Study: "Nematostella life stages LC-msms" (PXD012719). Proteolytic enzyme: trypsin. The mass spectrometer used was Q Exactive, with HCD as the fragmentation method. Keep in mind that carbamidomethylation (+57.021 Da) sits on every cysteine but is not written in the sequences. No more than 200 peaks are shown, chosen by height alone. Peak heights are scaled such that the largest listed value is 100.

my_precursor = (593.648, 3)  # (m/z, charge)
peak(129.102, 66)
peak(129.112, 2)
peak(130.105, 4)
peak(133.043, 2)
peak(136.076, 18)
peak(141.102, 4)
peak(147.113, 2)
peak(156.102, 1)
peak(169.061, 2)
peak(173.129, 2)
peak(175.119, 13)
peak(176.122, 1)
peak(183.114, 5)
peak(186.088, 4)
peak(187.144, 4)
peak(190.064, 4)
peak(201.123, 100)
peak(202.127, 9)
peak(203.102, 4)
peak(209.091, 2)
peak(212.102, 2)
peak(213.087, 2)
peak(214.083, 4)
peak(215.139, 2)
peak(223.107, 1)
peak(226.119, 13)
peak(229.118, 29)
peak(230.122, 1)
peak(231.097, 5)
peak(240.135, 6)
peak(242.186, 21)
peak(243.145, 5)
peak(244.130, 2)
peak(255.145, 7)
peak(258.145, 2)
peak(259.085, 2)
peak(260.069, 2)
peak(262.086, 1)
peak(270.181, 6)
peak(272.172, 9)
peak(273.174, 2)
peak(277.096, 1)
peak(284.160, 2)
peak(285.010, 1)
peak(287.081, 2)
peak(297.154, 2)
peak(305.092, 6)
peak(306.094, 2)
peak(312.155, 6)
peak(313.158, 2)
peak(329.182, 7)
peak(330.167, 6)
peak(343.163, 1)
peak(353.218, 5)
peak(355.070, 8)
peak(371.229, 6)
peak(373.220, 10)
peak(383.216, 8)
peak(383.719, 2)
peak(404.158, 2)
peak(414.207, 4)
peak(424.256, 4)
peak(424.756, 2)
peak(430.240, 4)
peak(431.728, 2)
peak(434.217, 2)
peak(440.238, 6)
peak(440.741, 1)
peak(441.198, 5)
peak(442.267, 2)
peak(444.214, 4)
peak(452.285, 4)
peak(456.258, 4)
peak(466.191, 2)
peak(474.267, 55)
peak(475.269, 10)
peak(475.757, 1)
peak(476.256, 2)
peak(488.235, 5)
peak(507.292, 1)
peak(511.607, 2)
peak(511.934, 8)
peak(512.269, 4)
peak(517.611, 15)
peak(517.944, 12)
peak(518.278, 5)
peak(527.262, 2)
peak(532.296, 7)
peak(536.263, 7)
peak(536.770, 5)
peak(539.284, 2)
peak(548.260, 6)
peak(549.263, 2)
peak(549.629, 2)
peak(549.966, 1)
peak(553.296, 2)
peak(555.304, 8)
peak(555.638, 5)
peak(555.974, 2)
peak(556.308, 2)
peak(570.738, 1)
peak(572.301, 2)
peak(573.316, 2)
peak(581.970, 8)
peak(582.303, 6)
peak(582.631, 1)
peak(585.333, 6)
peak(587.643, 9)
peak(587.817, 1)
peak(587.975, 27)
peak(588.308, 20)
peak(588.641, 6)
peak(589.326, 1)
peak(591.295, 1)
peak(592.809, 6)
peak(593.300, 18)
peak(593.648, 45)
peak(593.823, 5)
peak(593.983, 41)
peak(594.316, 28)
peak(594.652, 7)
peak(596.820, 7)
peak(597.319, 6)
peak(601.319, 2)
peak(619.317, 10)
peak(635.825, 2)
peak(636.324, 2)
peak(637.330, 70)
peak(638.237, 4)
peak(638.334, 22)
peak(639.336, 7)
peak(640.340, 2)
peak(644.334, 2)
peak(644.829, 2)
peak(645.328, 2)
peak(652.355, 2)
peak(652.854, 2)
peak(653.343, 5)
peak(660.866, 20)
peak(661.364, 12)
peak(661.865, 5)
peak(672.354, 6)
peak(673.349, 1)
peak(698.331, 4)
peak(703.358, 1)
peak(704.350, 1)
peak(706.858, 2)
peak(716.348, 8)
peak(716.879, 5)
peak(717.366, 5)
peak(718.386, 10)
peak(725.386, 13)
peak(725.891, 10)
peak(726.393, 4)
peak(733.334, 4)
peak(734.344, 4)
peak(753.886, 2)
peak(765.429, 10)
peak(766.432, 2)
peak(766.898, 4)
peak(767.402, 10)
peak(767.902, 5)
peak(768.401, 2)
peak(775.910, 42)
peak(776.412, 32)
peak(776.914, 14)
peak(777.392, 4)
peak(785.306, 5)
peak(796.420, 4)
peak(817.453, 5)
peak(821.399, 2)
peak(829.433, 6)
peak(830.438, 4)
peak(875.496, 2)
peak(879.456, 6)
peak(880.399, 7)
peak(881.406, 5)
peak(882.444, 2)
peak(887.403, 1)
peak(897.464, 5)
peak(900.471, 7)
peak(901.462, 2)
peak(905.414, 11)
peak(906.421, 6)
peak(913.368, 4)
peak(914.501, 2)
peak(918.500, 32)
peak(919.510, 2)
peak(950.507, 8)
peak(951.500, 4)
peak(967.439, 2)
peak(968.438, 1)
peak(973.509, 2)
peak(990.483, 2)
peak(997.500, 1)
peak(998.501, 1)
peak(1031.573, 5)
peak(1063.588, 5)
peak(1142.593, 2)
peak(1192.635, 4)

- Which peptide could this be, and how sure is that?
  DLTEKELANKYTTPR, probability 0.99

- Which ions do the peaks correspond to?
  y(1) at 175.119, y(2) at 272.172, y(3) at 373.220, y(4) at 474.267, y(5) at 637.330, y(6) at 765.429, y(6)^2+ at 383.216, y(7)^2+ at 440.238, y(8) at 950.507, y(8)^2+ at 475.757, y(9) at 1063.588, y(9)^2+ at 532.296, y(10) at 1192.635, y(10)^2+ at 596.820, y(11)^2+ at 660.866, y(12)^2+ at 725.386, y(13)^2+ at 775.910, y(13)^3+ at 517.611, y(14)^3+ at 555.304, b(2) at 229.118, b(3) at 330.167, b(6) at 716.348, b(7) at 829.433, b(8) at 900.471, b(10) at 1142.593, b(11)^2+ at 653.343, y(2)-17 at 255.145, y(4)-18 at 456.258, y(5)-18 at 619.317, y(7)-17^2+ at 431.728, y(10)-18^2+ at 587.817, y(11)-17^2+ at 652.355, y(12)-17^2+ at 716.879, y(13)-18^2+ at 766.898, y(13)-17^2+ at 767.402, b(3)-18 at 312.155, b(4)-18 at 441.198, b(6)-18 at 698.331, b(11)-18^2+ at 644.334, b(11)-17^2+ at 644.829, a(2) at 201.123, prec-18^3+ at 587.643, prec-17^3+ at 587.975, prec^3+ at 593.648, internal AN at 186.088, internal LT-28 at 187.144, internal TT at 203.102, internal TE-18 at 213.087, internal LT at 215.139, internal TE at 231.097, internal EK-18 at 240.135, internal NK at 243.145, internal EK at 258.145, internal KEL-18 at 353.218, internal KEL at 371.229, internal KELA at 442.267, internal TEKE at 488.235, Imm-R at 129.112, Imm-Y at 136.076, y(1) isotope at 176.122, a(2) isotope at 202.127, b(2) isotope at 230.122, y(2) isotope at 273.174, b(3)-18 isotope at 313.158, y(6)^2+ isotope at 383.719, y(7)^2+ isotope at 440.741, y(4) isotope at 475.269, y(13)^3+ isotope at 517.944, y(13)^3+ 2nd isotope at 518.278, y(14)^3+ isotope at 555.638, y(14)^3+ 2nd isotope at 555.974, y(14)^3+ 3rd isotope at 556.308, prec-17^3+ isotope at 588.308, prec-17^3+ 2nd isotope at 588.641, prec^3+ isotope at 593.983, prec^3+ 2nd isotope at 594.316, prec^3+ 3rd isotope at 594.652, y(10)^2+ isotope at 597.319, y(5) isotope at 638.334, y(5) 2nd isotope at 639.336, y(5) 3rd isotope at 640.340, b(11)-17^2+ isotope at 645.328, y(11)-17^2+ isotope at 652.854, y(11)^2+ isotope at 661.364, y(11)^2+ 2nd isotope at 661.865, y(12)^2+ isotope at 725.891, y(12)^2+ 2nd isotope at 726.393, y(6) isotope at 766.432, y(13)-17^2+ isotope at 767.902, y(13)-17^2+ 2nd isotope at 768.401, y(13)^2+ isotope at 776.412, y(13)^2+ 2nd isotope at 776.914, b(7) isotope at 830.438